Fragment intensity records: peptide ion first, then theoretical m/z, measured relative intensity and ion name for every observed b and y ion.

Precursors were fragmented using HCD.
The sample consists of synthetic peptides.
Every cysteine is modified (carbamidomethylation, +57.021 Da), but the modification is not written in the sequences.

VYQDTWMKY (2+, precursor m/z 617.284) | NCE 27
- 182.081	12 "y1"
- 263.139	35 "b2"
- 310.176	32 "y2"
- 391.198	8 "b3"
- 441.217	14 "y3"
- 486.218	12 "y7^2+"
- 506.225	4 "b4"
- 567.750	20 "y8^2+"
- 607.272	3 "b5"
- 627.296	11 "y4"
- 728.344	16 "y5"
- 793.352	6 "b6"
- 843.371	42 "y6"
- 924.392	7 "b7"
- 971.429	100 "y7"
- 1052.487	2 "b8"
- 1134.492	38 "y8"

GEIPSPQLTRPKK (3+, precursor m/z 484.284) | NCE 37
- 147.113	8 "y1"
- 187.071	42 "b2"
- 275.208	1 "y2"
- 300.155	3 "b3"
- 371.750	1 "y6^2+"
- 372.261	8 "y3"
- 435.780	7 "y7^2+"
- 484.306	100 "y8^2+"
- 527.822	21 "y9^2+"
- 576.348	15 "y10^2+"
- 588.822	1 "b11^2+"
- 629.409	21 "y5"
- 632.890	1 "y11^2+"
- 742.493	40 "y6"
- 870.552	23 "y7"
- 967.605	30 "y8"
- 1054.637	10 "y9"
- 1151.690	1 "y10"

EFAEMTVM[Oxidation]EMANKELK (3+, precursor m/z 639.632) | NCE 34
- 147.113	100 "y1"
- 260.197	66 "y2"
- 277.118	16 "b2"
- 389.239	7 "y3"
- 555.270	31 "y9^2+"
- 604.804	14 "y10^2+"
- 655.328	28 "y11^2+"
- 702.414	15 "y6"
- 720.848	17 "y12^2+"
- 820.888	10 "y14^2+"
- 833.455	13 "y7"
- 962.498	15 "y8"
- 1109.533	23 "y9"

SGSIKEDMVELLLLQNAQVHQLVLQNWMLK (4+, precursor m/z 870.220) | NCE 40
- 145.061	4 "b2"
- 147.113	44 "y1"
- 232.093	10 "b3"
- 260.197	47 "y2"
- 345.177	6 "b4"
- 359.174	4 "b7^2+"
- 391.237	28 "y3"
- 424.695	7 "b8^2+"
- 473.272	12 "b5"
- 474.229	16 "b9^2+"
- 538.750	46 "b10^2+"
- 577.317	23 "y4"
- 595.292	13 "b11^2+"
- 602.314	19 "b6"
- 688.379	6 "y17^3+"
- 691.360	24 "y5"
- 705.390	15 "y11^2+"
- 717.341	32 "b7"
- 816.437	4 "b22^3+"
- 819.418	18 "y6"
- 848.382	68 "b8"
- 932.502	24 "y7"
- 947.450	43 "b9"
- 1031.571	15 "y8"
- 1032.065	7 "y17^2+"
- 1076.493	100 "b10"
- 1144.655	15 "y9"
- 1189.577	32 "b11"
- 1272.713	14 "y10"
- 1273.686	11 "b23^2+"
- 1302.661	10 "b12"
- 1409.772	15 "y11"
- 1508.841	6 "y12"

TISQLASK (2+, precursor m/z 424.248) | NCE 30
- 147.113	9 "y1"
- 215.139	15 "b2"
- 234.145	11 "y2"
- 302.171	1 "b3"
- 305.182	15 "y3"
- 418.266	13 "y4"
- 546.325	4 "y5"
- 633.357	100 "y6"
- 746.441	4 "y7"

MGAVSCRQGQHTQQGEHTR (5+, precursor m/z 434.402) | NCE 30
- 175.119	10 "y1"
- 189.069	12 "b2"
- 207.116	10 "y3^2+"
- 276.167	12 "y2"
- 300.148	3 "y5^2+"
- 365.176	4 "y9^3+"
- 413.226	19 "y3"
- 474.213	3 "b9^2+"
- 478.731	17 "y8^2+"
- 547.260	11 "y9^2+"
- 574.933	25 "y14^3+"
- 599.290	29 "y5"
- 603.943	100 "y15^3+"
- 636.966	51 "y16^3+"
- 639.800	4 "y11^2+"
- 727.348	21 "y6"
- 855.407	16 "y7"
- 956.454	16 "y8"

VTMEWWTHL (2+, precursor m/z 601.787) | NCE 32
- 132.102	7 "y1"
- 201.123	69 "b2"
- 269.161	100 "y2"
- 370.208	78 "y3"
- 501.729	4 "y7^2+"
- 556.288	54 "y4"
- 742.367	70 "y5"
- 871.410	62 "y6"
- 1002.450	80 "y7"
- 1103.498	41 "y8"